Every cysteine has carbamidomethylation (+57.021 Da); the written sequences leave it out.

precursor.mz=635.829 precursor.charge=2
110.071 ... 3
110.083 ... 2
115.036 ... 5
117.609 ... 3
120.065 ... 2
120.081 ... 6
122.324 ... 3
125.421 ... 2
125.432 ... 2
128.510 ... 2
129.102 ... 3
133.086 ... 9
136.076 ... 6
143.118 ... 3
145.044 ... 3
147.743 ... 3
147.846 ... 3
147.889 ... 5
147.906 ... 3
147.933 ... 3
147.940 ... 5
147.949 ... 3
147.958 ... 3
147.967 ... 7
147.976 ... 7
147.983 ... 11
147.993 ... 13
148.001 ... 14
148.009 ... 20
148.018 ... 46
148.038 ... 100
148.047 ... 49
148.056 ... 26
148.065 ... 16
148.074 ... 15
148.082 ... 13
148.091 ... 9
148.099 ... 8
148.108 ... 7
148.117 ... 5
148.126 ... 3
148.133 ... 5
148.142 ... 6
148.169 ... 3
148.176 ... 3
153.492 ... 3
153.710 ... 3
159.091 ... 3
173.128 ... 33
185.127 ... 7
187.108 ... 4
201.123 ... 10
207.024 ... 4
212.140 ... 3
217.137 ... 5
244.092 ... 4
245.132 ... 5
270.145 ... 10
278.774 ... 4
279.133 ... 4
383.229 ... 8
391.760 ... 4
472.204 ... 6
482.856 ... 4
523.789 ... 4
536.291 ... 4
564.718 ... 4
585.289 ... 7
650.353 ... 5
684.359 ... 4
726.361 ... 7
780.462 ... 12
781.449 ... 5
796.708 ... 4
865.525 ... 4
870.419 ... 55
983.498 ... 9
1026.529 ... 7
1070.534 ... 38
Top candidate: SLSLGEVLDGDR[Label:13C(6)15N(4)] (confidence 99%)
Modifications: a heavy SILAC label on R12; Elemental formula: C46[13C]6H89N11[15N]4O21; Matched intensity: 25%; Protein: Transmembrane 9 superfamily member 1 (TM9SF1, O15321); Position in protein: 76-87; Neutral mass: 1269.643 Da
Fragment matches: 173.128: a2 | 185.127: y1 | 201.123: b2 | 270.145: b3-H2O | 383.229: b4-H2O | 472.204: y4 | 585.289: y5 | 684.359: y6 | 781.449: b8-H2O | 870.419: y8 | 983.498: y9 | 1070.534: y10

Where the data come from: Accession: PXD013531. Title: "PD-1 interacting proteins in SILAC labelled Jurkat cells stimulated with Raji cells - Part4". Sample origin: Homo sapiens. Sample details: strain: Jurkat T cells with heavy-labelled Raji B cells; material: PD-1-OST affinity-purified complexes from cell lysate; extract: Strep-Tactin affinity purification. Digestion of the proteins employed trypsin. Instrument | Orbitrap Fusion Lumos. Charge deconvolution was applied to those fragments whose charge was readable.